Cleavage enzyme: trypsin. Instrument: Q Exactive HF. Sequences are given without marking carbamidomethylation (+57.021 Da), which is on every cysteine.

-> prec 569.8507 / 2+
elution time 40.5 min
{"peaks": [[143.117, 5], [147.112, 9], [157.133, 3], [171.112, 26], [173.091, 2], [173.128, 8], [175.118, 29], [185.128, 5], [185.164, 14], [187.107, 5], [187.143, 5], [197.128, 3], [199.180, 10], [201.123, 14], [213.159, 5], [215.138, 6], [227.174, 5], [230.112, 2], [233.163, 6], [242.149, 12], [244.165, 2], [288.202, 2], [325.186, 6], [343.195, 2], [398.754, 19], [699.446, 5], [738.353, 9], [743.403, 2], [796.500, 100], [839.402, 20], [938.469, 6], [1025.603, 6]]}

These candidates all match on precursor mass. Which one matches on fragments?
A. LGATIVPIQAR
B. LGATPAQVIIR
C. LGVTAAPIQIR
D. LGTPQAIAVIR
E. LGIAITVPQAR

LGATPAQVIIR, labeled B. The matched b and y ions number 7 for A, 9 for B, 4 for C, 4 for D and 3 for E.

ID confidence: very strong, 99%
Fragment annotation:
- a2, 143.117
- b2, 171.112
- int(AT), 173.091
- y1, 175.118
- int(VI-CO), 185.164
- int(II-CO), 199.180
- int(VI), 213.159
- int(II), 227.174
- int(GAT), 230.112
- b3, 242.149
- y2, 288.202
- b4-H2O, 325.186
- b4, 343.195
- y7²⁺, 398.754
- y6, 699.446
- y7, 796.500
- y10, 1025.603